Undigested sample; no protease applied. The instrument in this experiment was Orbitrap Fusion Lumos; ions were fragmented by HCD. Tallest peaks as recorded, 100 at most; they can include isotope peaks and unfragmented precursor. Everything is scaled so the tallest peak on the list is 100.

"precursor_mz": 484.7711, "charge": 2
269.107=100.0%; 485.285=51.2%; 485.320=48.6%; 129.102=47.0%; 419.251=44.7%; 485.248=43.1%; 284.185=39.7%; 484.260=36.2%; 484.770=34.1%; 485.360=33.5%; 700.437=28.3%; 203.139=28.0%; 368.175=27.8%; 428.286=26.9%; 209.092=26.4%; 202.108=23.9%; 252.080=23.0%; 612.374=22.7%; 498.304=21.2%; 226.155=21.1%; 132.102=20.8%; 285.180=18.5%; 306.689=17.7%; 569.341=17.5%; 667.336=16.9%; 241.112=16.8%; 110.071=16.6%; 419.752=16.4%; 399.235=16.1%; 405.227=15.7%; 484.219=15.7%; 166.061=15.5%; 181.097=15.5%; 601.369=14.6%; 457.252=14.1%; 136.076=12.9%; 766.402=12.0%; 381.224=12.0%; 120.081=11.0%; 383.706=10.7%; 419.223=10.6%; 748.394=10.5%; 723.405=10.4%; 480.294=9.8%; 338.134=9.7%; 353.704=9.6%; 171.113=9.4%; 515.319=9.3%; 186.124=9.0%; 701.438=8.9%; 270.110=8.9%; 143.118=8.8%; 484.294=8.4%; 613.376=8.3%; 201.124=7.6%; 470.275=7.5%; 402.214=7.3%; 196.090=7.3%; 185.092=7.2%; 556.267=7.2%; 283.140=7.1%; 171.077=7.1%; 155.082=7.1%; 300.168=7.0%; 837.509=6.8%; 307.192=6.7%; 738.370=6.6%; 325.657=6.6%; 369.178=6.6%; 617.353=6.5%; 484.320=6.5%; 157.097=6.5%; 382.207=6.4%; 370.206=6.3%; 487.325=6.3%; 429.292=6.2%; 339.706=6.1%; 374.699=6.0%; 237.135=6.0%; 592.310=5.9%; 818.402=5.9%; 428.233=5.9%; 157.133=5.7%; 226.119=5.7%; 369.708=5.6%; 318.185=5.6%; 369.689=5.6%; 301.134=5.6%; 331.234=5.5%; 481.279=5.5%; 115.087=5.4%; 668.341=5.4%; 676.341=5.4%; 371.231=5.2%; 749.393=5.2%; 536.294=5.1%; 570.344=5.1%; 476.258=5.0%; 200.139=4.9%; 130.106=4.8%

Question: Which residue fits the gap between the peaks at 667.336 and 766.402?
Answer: gap=99.066; residue=valine (V); residue mass=99.068

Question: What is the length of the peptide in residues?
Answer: 9 residues.

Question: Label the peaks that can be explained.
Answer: 132.102 = y(1) +L, 203.139 = y(2) +A, 487.325 = y(5) +GKV, 601.369 = y(6) +N, 700.437 = y(7) +V, 419.251 = y(8)^2+ +H, 269.107 = b(2) +MH, 368.175 = b(3) +V, 667.336 = b(6) +NGK, 766.402 = b(7) +V, 383.706 = b(7)^2+, 419.223 = b(8)^2+ +A, 325.657 = b(6)-17^2+, 748.394 = b(7)-18, 374.699 = b(7)-18^2+, 241.112 = a(2), 476.258 = p-17^2+, 484.770 = p^2+, 300.168 = int(NGK), 399.235 = int(VNGK), 110.071 = imm. H, 270.110 = b(2) M+1, 369.178 = b(3) M+1, 419.752 = y(8)^2+ M+1, 668.341 = b(6) M+1, 701.438 = y(7) M+1, 749.393 = b(7)-18 M+1

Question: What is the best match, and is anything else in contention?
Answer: MHVNGKVAL - 99%
Likely interfering peptide: EPEPSPKAL, 2+, precursor 484.26. Ions: 331.234 = y(3), 428.286 = y(4), 515.319 = y(5), 612.374 = y(6)